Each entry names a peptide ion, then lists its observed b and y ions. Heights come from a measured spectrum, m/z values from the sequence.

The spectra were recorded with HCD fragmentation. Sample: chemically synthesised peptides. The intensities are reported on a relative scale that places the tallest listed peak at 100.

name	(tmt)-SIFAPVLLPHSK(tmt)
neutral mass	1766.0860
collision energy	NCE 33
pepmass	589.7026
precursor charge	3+
# Ion m/z|Abund|ion
300.6870|32.0|y3++
317.2022|2.0|b1
349.2133|100.0|y4++
376.2757|9.0|y1
405.7554|10.0|y5++
430.2863|4.0|b2
462.2974|4.0|y6++
463.3078|38.0|y2
560.3580|2.0|y8++
577.3547|8.0|b3
600.3667|19.0|y3
648.3918|43.0|b4
652.9000|1.0|b10++
696.4161|4.0|b11++
697.4194|80.0|y4
745.4446|1.0|b5
810.5035|5.0|y5
844.5130|36.0|b6
923.5876|2.0|y6
957.5970|27.0|b7
1070.6812|15.0|b8

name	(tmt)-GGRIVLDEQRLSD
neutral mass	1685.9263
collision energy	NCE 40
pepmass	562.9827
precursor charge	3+
# Ion m/z|Abund|ion
134.0448|8.6|y1
221.0768|13.6|y2
250.6608|28.4|b3++
287.1917|3.7|b1
307.2028|6.2|b4++
344.2131|7.4|b2
356.7370|9.9|b5++
413.2790|14.8|b6++
470.7925|100.0|b7++
490.2620|4.9|y4
535.3138|39.5|b8++
599.3431|21.0|b9++
618.3206|19.8|y5
747.3632|37.0|y6
862.3901|32.1|y7
975.4742|23.5|y8
1074.5426|11.1|y9

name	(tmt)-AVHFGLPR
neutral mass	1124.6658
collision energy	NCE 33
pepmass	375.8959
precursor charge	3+
# Ion m/z|Abund|ion
175.1190|10.0|y1
269.1710|28.0|b3++
272.1717|18.0|y2
295.1765|2.0|y5++
301.2073|46.0|b1
342.7052|3.0|b4++
363.7059|6.0|y6++
371.2159|12.0|b5++
385.2558|6.0|y3
400.2757|100.0|b2
427.7579|1.0|b6++
442.2773|57.0|y4
537.3347|17.0|b3
589.3456|31.0|y5
726.4045|1.0|y6

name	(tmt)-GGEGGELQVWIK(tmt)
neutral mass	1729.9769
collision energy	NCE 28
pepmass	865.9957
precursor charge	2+
# Ion m/z|Abund|ion
287.1917|8.0|b1
376.2757|100.0|y1
473.2557|33.0|b3
489.3598|37.0|y2
675.4391|66.0|y3
716.3412|29.0|b6
774.5075|19.0|y4
829.4253|19.0|b7
902.5661|18.0|y5
957.4839|44.0|b8
1015.6501|20.0|y6
1056.5522|65.0|b9
1242.6316|26.0|b10
1258.7357|25.0|y9
1355.7157|32.0|b11

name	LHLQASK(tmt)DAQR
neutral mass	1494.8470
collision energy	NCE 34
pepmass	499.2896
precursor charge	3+
# Ion m/z|Abund|ion
175.1190|3.0|y1
251.1503|39.0|b2
364.2343|9.0|b3
374.2146|8.0|y3
467.2694|6.0|y6++
502.7880|14.0|y7++
561.8271|1.0|b8++
566.8173|36.0|y8++
623.3593|100.0|y9++
691.8887|3.0|y10++